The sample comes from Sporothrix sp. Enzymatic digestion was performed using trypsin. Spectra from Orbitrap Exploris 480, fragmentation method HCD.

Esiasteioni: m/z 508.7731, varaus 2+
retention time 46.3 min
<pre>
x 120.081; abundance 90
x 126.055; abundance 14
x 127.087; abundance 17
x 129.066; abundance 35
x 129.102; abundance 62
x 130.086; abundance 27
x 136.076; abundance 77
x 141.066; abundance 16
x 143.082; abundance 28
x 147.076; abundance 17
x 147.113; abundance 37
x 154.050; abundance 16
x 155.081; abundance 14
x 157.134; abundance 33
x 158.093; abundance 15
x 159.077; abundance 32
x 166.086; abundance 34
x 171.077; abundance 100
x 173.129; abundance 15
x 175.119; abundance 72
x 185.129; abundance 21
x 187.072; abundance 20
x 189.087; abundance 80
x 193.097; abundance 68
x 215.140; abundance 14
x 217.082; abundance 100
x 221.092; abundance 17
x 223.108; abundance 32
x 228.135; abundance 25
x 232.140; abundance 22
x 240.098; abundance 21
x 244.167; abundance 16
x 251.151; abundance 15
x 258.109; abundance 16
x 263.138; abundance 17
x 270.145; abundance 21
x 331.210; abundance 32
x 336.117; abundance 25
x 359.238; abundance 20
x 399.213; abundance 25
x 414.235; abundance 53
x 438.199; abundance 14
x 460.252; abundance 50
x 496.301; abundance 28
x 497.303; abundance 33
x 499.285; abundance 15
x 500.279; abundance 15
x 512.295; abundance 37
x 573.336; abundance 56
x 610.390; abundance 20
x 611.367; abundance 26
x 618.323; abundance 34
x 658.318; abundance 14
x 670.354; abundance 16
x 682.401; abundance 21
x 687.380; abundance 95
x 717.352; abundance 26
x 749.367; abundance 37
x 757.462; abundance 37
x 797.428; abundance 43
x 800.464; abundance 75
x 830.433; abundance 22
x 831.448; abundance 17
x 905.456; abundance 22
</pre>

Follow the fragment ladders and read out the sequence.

Precursor (2+) at m/z 508.7731: neutral mass 1015.532 Da.

y series from the C-terminal end, starting value H2O + H+ (19.018):
y1 175.119: +156.101 = R
y2 232.140: +57.021 = G
y3 331.210: +99.070 = V
y4 460.252: +129.042 = E
y5 573.336: +113.084 = L/I
y6 687.380: +114.044 = N
y7 800.464: +113.084 = L/I
How far from the last y ion to MH+? 216.07 = a gap that could be D + T, or E + S

What the steps support is (216.07 Da)LNLEVGR; they leave the rest open. I and L are not distinguished.

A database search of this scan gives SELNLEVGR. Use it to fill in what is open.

The gap of 216.07 is SE, calculated 216.075.
The whole peptide comes to 1015.530 Da, against 1015.532 measured.

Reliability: near certain, 99%
Fragment annotation:
175.119,y1
232.140,y2
331.210,y3
460.252,y4
573.336,y5
687.380,y6
800.464,y7
217.082,b2
158.093,y1-NH3
670.354,y6-NH3
189.087,a2